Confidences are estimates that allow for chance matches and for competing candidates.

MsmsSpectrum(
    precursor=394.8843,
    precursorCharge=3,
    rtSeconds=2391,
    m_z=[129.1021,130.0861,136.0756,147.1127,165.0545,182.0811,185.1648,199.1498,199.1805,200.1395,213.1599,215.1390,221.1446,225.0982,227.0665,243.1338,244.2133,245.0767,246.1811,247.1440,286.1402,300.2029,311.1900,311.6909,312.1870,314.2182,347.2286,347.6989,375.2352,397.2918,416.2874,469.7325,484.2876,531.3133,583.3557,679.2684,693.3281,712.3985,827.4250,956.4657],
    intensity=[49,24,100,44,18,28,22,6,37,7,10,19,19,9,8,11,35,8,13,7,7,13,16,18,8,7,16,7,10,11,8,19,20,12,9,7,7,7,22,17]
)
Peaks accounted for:
147.1127,y1
347.2286,y3
484.2876,y4
583.3557,y5
712.3985,y6
827.4250,y7
956.4657,y8
129.1021,y1-H2O
130.0861,y1-NH3
347.6989,y6-H2O^2
469.7325,y8-H2O^2
199.1805,a2
Suggested sequence: IIEDEVHSLK
How sure: almost certain
PTMs: none
Molecular formula: C52H87N13O18
Theoretical neutral mass: 1181.6292 Da
Mass error: +1.6 ppm
Bond coverage: 7 of 9
Protein: Eukaryotic translation initiation factor 3 subunit C N-terminal domain-containing protein (EHI_140610, C4M3N3)
Precursor neutral mass: 1181.631 Da

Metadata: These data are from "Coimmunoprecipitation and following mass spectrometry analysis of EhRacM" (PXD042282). The sample was obtained from Entamoeba histolytica HM-1:IMSS. Sample conditions: strain: HM-1:IMSS; material: trophozoites; genotype: HA-EhRacM overexpression; treatment: DSP crosslinking; medium: BIS medium; extract: anti-HA co-immunoprecipitation eluate. The protein sample was treated with trypsin for digestion. Instrument | Orbitrap Fusion Lumos.